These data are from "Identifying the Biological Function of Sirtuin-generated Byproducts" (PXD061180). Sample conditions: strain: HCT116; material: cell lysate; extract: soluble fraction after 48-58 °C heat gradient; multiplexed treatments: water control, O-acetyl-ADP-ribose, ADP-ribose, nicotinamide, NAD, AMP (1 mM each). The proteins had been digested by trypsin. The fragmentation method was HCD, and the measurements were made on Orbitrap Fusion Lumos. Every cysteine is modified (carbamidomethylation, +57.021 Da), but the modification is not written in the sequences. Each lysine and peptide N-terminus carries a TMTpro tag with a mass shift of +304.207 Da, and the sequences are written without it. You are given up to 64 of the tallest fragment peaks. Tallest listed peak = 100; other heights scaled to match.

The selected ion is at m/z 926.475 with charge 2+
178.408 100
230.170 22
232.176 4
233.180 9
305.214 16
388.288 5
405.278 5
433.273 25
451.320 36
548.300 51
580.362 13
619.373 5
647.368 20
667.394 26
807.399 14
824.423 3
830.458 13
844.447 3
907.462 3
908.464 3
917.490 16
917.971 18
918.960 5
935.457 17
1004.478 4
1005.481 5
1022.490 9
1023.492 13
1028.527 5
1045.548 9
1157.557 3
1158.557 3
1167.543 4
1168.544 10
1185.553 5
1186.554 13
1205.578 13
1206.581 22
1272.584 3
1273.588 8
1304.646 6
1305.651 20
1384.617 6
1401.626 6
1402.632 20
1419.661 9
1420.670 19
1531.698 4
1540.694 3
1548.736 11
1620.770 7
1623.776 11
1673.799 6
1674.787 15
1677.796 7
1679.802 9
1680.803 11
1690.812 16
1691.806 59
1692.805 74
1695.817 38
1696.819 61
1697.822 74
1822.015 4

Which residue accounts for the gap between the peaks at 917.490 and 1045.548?
Difference 128.058, in line with glutamine (Q) (residue mass 128.059).

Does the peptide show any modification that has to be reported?
None to report.

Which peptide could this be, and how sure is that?
  QDVCQSYSEK - 0.99

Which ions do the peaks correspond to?
intact tag = 305.214, a(1) = 405.278, b(1) = 433.273, y(1) = 451.320, b(2) = 548.300, y(2) = 580.362, a(3) = 619.373, b(3) = 647.368, y(3) = 667.394, b(4) = 807.399, y(4) = 830.458, a(5) = 907.462, a(5) 13C = 908.464, y(5) = 917.490, b(5) = 935.457, b(6)-H2O = 1004.478, b(6) = 1022.490, y(6)-NH3 = 1028.527, y(6) = 1045.548, a(7) = 1157.557, a(7) 13C = 1158.557, b(7)-H2O = 1167.543, b(7) = 1185.553, y(7) = 1205.578, b(8) = 1272.584, y(8) = 1304.646, b(9) = 1401.626

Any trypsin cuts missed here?
Zero missed sites.

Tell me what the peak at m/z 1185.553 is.
m/z 1185.553 is identified as b(7), representing the first 7 residues (QDVCQSY), charge 1+.

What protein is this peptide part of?
RNA polymerase II-associated protein 3 (RPAP3, Q9H6T3), residues 516 to 525.

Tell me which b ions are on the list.
b1, b2, b3, b4, b5, b6, b7, b8 and b9.